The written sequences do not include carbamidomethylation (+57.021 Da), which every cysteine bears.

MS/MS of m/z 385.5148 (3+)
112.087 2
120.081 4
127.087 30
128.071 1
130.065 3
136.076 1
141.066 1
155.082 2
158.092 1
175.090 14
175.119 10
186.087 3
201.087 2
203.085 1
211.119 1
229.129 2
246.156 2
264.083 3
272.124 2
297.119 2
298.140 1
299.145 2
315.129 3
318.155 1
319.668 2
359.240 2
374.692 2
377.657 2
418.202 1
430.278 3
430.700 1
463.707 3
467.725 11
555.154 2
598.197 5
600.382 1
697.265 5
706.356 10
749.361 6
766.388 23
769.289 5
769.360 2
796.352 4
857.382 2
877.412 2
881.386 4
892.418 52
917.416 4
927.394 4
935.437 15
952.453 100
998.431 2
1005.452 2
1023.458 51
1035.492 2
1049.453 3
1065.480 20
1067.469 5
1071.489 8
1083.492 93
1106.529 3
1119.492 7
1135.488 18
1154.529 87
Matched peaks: {"y9": 952.453, "y10": 1083.492, "precursor": 1154.529, "y10-18": 1065.480, "a2": 175.090, "y9-18^2": 467.725, "y1": 175.119, "y4": 430.278, "y2": 246.156, "b5": 555.154, "y2-17": 229.129, "immonium R-17": 112.087, "y3": 359.240, "y8-18": 877.412, "y6": 600.382, "b2": 203.085, "y1-17": 158.092, "y9^3": 318.155}
Candidates, best first:
* AMGEQAVALAR plus a calcium ion in place of two protons (+37.947 Da), site not determined | 90%
Source protein: Propionyl-CoA carboxylase alpha chain, mitochondrial (PCCA, P05165) | Protein positions: 315-325 | Protein's organism: Homo sapiens

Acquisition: The biological material was derived from Homo sapiens. Sample conditions: strain: Jurkat T cells with Raji B cells; material: cell lysate; extract: Strep-Tactin affinity purification of PD-1 complexes. Proteolytic enzyme: trypsin. For these measurements the instrument was Orbitrap Fusion Lumos. Processing: isotope clusters collapsed and converted to charge 1; other peaks left as measured.